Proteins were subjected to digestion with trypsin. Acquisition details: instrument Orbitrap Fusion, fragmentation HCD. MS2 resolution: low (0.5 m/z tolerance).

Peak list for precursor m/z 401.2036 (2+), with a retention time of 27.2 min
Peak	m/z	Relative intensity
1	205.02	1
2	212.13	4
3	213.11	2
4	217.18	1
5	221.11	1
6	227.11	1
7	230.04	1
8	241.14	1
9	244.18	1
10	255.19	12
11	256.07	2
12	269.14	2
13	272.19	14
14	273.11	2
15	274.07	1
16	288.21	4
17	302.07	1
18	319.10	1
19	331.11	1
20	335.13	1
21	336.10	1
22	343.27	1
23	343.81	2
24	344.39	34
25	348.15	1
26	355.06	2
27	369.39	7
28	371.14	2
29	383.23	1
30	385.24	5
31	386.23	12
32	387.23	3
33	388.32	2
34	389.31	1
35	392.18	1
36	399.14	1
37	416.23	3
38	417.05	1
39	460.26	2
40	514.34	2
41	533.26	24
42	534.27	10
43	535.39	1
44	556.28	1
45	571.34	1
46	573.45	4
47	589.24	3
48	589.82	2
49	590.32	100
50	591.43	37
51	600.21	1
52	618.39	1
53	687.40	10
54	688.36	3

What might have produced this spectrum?
  GGPGFNPR (99%)

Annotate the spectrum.
212.13: b3, 255.19: y2-NH3, 269.14: b4, 272.19: y2, 344.39: y6^2, 386.23: y3, 387.23: y3+i, 416.23: b5, 533.26: y4, 534.27: y4+i, 590.32: y5, 591.43: y5+i, 687.40: y6, 688.36: y6+i

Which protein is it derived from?
At5g18460 (At5g18460, Q8LFH3), residues 421 to 428; it is shared, with other genes numbering 1.